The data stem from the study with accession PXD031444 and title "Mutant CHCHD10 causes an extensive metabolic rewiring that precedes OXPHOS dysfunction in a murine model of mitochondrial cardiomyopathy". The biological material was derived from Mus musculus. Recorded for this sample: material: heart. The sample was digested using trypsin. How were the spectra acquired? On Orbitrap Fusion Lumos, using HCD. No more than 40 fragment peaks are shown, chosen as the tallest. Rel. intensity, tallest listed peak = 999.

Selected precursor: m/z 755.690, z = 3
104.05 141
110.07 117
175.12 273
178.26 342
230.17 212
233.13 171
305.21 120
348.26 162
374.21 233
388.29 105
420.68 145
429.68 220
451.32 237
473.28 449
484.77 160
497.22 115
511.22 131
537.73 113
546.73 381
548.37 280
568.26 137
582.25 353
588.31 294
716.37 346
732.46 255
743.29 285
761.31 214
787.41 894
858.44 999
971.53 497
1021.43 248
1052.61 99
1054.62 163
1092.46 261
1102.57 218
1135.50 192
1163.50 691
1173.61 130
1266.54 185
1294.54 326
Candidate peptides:
  [+304.2071]-DESSPYAAMLAAQDVAQR + a potassium ion in place of a proton (+37.956 Da) (site open), 90%
From protein: Small ribosomal subunit protein uS11 (Rps14, P62264)
Protein positions: 67-84
Protein's organism: Mus musculus
Precursor neutral mass: 2264.048 Da
Labelled peaks: 175.12 y1; 374.21 y3; 473.28 y4; 588.31 y5; 716.37 y6; 787.41 y7; 858.44 y8; 971.53 y9; 1102.57 y10; 1173.61 y11; 761.31 b4; 1021.43 b6; 1092.46 b7; 1163.50 b8; 1294.54 b9; 743.29 b4-18; 1135.50 a8; 1266.54 a9; 104.05 imm. M; 305.21 whole tag